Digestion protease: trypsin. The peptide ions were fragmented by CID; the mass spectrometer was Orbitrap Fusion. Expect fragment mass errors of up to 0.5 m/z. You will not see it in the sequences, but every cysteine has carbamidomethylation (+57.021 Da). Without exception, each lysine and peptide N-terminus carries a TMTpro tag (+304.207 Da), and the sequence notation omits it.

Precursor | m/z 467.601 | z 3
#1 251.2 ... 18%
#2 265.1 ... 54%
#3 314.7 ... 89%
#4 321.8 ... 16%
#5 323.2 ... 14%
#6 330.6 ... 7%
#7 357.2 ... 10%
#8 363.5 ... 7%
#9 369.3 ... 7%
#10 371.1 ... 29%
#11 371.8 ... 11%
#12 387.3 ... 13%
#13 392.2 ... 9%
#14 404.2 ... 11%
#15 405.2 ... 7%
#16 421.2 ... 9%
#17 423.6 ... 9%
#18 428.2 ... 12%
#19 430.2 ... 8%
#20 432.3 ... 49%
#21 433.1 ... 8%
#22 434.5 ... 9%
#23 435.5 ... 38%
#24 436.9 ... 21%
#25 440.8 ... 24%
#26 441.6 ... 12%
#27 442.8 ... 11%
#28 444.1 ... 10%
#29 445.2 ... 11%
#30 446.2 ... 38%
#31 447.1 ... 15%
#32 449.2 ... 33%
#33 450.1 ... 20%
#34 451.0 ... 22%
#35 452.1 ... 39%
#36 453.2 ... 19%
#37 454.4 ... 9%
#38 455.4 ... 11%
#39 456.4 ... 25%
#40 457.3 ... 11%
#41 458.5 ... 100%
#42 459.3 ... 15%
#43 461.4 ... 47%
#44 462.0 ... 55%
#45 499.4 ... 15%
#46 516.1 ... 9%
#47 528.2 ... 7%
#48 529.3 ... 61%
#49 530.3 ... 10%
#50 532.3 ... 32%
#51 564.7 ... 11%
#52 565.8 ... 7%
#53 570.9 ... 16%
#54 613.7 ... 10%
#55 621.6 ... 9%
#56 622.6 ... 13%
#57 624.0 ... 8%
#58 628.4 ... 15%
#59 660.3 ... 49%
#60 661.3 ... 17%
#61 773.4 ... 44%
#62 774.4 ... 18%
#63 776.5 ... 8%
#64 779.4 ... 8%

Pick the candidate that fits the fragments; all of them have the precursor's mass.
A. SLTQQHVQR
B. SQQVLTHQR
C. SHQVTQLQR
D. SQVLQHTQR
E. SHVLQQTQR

E - SHVLQQTQR.

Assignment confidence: almost certain, 99%
Labelled peaks:
y3	404.2
y4	532.3
y5	660.3
y5^2	330.6
y6	773.4
y7^2	436.9
b1	392.2
b2	529.3
b2^2	265.1
b3	628.4
b3^2	314.7
b5^2	435.5
b6^2	499.4
precursor-18^3	462.0
b2 M+1	530.3
y5 M+1	661.3
y6 M+1	774.4